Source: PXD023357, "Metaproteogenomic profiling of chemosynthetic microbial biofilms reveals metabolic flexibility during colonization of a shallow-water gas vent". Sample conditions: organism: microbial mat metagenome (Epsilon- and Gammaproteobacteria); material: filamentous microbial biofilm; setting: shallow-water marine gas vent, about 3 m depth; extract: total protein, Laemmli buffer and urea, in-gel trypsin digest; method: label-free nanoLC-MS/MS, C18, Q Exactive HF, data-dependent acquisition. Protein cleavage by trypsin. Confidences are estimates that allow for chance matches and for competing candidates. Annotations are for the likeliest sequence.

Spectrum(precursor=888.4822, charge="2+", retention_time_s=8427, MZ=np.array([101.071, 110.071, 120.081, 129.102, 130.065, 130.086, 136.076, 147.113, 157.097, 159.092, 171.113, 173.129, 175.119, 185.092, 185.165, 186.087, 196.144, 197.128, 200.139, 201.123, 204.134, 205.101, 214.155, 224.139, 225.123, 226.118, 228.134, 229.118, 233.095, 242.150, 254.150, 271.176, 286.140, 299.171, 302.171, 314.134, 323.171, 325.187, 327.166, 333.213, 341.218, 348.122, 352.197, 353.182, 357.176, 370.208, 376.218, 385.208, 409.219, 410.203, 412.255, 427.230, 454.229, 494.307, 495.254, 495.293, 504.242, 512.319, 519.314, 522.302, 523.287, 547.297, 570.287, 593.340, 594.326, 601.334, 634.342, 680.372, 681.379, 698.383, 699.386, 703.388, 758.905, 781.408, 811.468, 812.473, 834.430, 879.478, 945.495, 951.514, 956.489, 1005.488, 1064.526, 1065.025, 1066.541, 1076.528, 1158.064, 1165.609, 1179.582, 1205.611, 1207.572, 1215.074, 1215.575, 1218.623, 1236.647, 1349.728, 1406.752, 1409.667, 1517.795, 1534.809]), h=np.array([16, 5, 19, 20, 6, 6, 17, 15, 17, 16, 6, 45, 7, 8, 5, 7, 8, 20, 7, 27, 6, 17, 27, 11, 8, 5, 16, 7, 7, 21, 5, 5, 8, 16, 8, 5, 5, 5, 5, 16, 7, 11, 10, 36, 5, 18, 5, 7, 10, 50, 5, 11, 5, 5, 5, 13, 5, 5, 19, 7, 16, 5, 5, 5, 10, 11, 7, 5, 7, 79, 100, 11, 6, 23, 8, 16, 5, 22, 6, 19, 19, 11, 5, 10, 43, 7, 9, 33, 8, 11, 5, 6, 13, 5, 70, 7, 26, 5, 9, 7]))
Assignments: a1 = 101.071, F immonium = 120.081, y1-H2O = 129.102, y1-NH3 = 130.086, y1 = 147.113, int(GI) = 171.113, int(QG) = 186.087, a2 = 214.155, b2-H2O = 224.139, b2-NH3 = 225.123, b2 = 242.150, int(AVD) = 286.140, int(LQG) = 299.171, y3 = 333.213, int(GIAV) = 341.218, b3-H2O = 352.197, b3-NH3 = 353.182, int(AVDA) = 357.176, b3 = 370.208, int(VDAV) = 385.208, b4-H2O = 409.219, b4-NH3 = 410.203, int(LQGI) = 412.255, b4 = 427.230, y5 = 519.314, b5-H2O = 522.302, b5-NH3 = 523.287, b6-H2O = 593.340, b6-NH3 = 594.326, y6 = 634.342, y15-H2O++ = 758.905, y7 = 781.408, parent-H2O++ = 879.478, y9 = 951.514, y10 = 1066.541, y11 = 1165.609, y12 = 1236.647, y13 = 1349.728, y14 = 1406.752, y15-NH3 = 1517.795, y15 = 1534.809
Rank 1: QLQGIAVDAVFDSVSVK
Est. probability: 0.99
Other candidates: none in contention
Modified residues: none; Mass error: +1.9 ppm; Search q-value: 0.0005; Precursor neutral mass: 1774.950 Da; Order not fixed by the main ion series: Q1-L2, A9-V10, S13-V14, S15-V16
Probable second peptide in the scan: TMDWSEPRPEWGLAGNMGVFAGPR, 3+, precursor 887.75. Ions: y1 = 175.119, b2 = 233.095, b3 = 348.122, y5 = 547.297, y7 = 703.388, y8 = 834.430, y10 = 1005.488, y11 = 1076.528